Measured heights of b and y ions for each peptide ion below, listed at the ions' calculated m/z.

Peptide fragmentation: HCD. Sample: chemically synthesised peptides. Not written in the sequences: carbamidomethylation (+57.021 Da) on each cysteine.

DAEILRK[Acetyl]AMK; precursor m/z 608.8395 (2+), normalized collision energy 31
147.113,63[y1] 187.071,55[b2] 278.153,50[y2] 316.114,75[b3] 349.190,12[y3]
394.744,3[y6++] 429.198,17[b4] 434.748,39[b7++] 451.286,39[y7++] 470.267,15[b8++]
515.807,47[y8++] 519.296,12[y4] 535.787,1[b9++] 542.282,3[b5] 551.326,100[y9++]
675.397,30[y5] 698.383,16[b6] 788.481,60[y6] 868.489,23[b7] 901.565,39[y7]
939.526,91[b8] 1030.608,24[y8] 1070.566,78[b9]

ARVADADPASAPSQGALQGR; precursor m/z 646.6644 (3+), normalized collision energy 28
232.140,6[y2] 350.175,3[b7++] 360.199,5[y3] 365.204,2[y7++] 398.701,24[b8++]
434.220,9[b9++] 457.246,83[y9++] 473.283,6[y4] 477.736,10[b10++] 492.765,13[y10++]
513.254,6[b11++] 536.281,2[y11++] 544.320,5[y5] 584.315,4[b6] 601.342,25[y6]
620.326,5[y13++] 697.837,3[b15++] 699.342,66[b7] 729.400,11[y7] 733.355,2[b16++]
796.395,1[b8] 816.432,17[y8] 867.432,13[b9] 913.485,100[y9] 954.464,10[b10]
984.522,6[y10] 1025.501,41[b11] 1071.554,11[y11] 1209.586,1[b13]

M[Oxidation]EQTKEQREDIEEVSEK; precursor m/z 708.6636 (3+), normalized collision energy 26
147.113,22[y1] 276.155,7[y2] 277.085,13[b2] 363.187,14[y3] 405.144,13[b3]
462.256,20[y4] 506.192,6[b4] 524.248,3[b8++] 588.769,4[b9++] 591.298,9[y5]
617.302,15[y10++] 634.286,3[b5] 646.283,29[b10++] 681.331,100[y11++] 720.341,3[y6]
745.852,28[y12++] 763.329,29[b6] 767.346,13[b12++] 809.900,17[y13++] 831.867,30[b13++]
833.425,17[y7] 860.423,31[y14++] 881.402,15[b14++] 924.453,28[y15++] 988.974,8[y16++]
989.439,31[b16++]